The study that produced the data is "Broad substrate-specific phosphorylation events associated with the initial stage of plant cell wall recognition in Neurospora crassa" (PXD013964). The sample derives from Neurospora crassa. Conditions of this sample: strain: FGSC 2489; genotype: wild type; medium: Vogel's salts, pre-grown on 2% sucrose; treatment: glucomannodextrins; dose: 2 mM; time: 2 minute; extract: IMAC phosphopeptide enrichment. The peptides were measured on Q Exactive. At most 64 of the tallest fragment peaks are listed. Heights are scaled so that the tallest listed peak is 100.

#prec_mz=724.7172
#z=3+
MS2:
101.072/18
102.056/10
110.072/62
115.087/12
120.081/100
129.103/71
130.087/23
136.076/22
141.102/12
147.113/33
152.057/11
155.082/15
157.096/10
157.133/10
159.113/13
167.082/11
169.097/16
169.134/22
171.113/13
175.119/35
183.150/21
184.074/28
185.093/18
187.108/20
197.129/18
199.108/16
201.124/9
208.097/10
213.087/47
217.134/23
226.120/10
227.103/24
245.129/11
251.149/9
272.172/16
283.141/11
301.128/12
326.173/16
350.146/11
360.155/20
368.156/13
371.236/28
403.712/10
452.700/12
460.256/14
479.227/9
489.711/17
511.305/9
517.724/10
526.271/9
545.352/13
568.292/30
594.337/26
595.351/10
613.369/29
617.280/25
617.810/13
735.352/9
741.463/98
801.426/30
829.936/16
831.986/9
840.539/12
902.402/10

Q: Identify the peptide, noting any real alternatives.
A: KREPT[Phospho]PDLTDVVPVIERK
Assignment confidence: firm, 99%
Could also be: none close

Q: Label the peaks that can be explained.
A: 147.113 is y1, 741.463 is y6, 371.236 is y6++, 840.539 is y7, 511.305 is b4, 452.700 is b7++, 617.280 is b10++, 129.103 is y1-H2O, 130.087 is y1-NH3, 594.337 is b5-H3PO4, 403.712 is b7-H3PO4++, 460.256 is b8-H3PO4++, 568.292 is b10-H3PO4++, 326.173 is int PDL, 595.351 is int PVIER, 102.056 is Imm-E